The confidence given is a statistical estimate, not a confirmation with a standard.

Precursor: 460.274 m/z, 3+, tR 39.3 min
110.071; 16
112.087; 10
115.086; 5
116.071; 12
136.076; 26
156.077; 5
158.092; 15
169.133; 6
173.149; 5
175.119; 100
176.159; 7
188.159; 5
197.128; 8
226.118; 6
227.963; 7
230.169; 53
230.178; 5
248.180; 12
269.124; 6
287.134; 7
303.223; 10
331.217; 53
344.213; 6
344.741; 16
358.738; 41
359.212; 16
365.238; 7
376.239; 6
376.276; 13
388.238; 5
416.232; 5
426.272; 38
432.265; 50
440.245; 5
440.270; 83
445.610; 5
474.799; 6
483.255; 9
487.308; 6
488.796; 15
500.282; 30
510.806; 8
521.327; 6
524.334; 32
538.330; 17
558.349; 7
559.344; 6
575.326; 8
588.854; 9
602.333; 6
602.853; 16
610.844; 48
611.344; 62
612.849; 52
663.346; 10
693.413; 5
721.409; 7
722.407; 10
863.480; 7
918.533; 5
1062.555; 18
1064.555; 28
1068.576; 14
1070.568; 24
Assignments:
175.119  y1
500.282  y4
663.346  y5
510.806  y6^2
359.212  b1
358.738  b2^2
440.270  b3^2
488.796  b4^2
538.330  b5^2
602.853  b6^2
158.092  y1-NH3
287.134  y2-NH3
483.255  y4-NH3
331.217  a1
112.087  imm R-NH3
136.076  imm Y
230.169  intact tag
Likeliest peptide: [TMT6plex]-EK[TMT6plex]YPVER 99%
Modified residues: a TMT 6/10/11-plex tag on the N-terminus and a TMT 6/10/11-plex tag on K2 | Chemical formula: C57[13C]8H105N13[15N]2O17 | Theoretical neutral mass: 1377.8022 Da | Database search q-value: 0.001 | Neutral mass: 1377.800 Da

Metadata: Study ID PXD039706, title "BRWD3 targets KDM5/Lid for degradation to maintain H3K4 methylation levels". Organism of origin: Drosophila melanogaster. Peptides were generated by digestion with trypsin. Mass spectrometer: Orbitrap Fusion. Fragmentation method: HCD.